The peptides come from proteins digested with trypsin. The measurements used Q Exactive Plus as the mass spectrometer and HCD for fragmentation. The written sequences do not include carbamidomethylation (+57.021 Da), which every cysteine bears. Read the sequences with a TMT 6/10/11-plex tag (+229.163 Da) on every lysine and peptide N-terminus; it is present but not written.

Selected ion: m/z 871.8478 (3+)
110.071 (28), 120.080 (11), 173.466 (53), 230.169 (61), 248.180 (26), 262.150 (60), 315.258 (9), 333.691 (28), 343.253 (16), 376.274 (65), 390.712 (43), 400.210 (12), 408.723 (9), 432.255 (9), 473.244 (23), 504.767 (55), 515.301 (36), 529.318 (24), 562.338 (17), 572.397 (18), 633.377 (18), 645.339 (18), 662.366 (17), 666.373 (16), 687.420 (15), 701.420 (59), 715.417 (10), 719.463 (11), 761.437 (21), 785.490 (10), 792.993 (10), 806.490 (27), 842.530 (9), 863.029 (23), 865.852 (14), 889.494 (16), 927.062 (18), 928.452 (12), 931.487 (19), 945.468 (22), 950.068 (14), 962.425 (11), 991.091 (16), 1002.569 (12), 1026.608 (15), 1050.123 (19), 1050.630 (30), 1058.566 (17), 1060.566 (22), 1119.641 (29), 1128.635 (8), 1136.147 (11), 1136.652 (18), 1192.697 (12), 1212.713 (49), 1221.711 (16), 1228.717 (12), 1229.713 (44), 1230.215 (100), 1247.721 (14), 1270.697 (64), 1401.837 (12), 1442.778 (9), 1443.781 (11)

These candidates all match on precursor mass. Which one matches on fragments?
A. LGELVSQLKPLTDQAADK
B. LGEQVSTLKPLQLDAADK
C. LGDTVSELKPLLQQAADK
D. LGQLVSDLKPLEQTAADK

Best fit: C

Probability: 99%
Fragment ions:
* 376.27 = y1
* 562.34 = y3
* 633.38 = y4
* 761.44 = y5
* 889.49 = y6
* 1002.57 = y7
* 1212.71 = y9
* 785.49 = y10²⁺
* 950.07 = y13²⁺
* 1050.12 = y15²⁺
* 1136.15 = y17²⁺
* 343.25 = b1
* 515.30 = b3
* 715.42 = b5
* 931.49 = b7
* 1401.84 = b9
* 701.42 = b9²⁺
* 806.49 = b11²⁺
* 863.03 = b12²⁺
* 927.06 = b13²⁺
* 991.09 = b14²⁺
* 1026.61 = b15²⁺
* 1119.64 = b17²⁺
* 315.26 = a1
* 687.42 = a5
* 865.85 = prec-H2O³⁺
* 230.17 = cleaved tag
* 1050.63 = y15²⁺ iso1
* 1136.65 = y17²⁺ iso1